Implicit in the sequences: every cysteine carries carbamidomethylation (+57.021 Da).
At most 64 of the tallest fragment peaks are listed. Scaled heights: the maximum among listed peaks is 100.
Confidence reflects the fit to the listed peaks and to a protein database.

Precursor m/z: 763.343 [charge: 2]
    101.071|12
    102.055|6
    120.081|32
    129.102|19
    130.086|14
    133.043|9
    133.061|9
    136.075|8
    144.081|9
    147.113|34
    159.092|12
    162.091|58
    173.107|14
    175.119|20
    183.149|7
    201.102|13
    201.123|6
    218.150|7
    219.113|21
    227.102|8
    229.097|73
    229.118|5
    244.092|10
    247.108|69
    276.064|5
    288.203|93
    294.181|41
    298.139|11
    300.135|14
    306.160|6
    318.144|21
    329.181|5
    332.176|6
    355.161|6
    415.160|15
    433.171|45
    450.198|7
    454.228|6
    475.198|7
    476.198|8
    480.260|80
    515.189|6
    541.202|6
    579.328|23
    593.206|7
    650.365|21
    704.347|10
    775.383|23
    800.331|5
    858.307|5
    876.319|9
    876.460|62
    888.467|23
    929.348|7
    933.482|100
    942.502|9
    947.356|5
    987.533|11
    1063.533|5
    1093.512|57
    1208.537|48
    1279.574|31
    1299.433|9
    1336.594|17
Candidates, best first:
  [Acetyl]-FGADCGPEAVWFK, probability 0.75
Ion assignments: 102.055 imm E, 120.081 imm F, 129.102 y1-H2O, 130.086 y1-NH3, 133.043 imm C(cam), 147.113 y1, 159.092 imm W, 162.091 a1, 219.113 a2, 227.102 int. PE, 229.097 b2-H2O, 244.092 int. GAD, 247.108 b2, 276.064 int. DC, 294.181 y2, 298.139 int. PEA, 300.135 b3-H2O, 318.144 b3, 355.161 int. GPEA, 415.160 b4-H2O, 433.171 b4, 480.260 y3, 579.328 y4, 593.206 b5, 650.365 y5, 858.307 b8-H2O, 876.319 b8, 876.460 y7, 929.348 b9-H2O, 933.482 y8, 947.356 b9, 1093.512 y9, 1208.537 y10, 1279.574 y11, 1336.594 y12

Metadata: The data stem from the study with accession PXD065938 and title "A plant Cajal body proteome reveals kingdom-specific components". The sample is from Nicotiana benthamiana. Sample details: material: leaf nuclear fractions and isolated Cajal bodies; extract: fluorescence-activated sorted nuclei and particles, crosslink reversed; method: label-free, Orbitrap Exploris 480, top20 HCD; pooled peak list. Protease: trypsin. Fragment peaks have been charge-reduced to 1+ wherever their charge could be determined.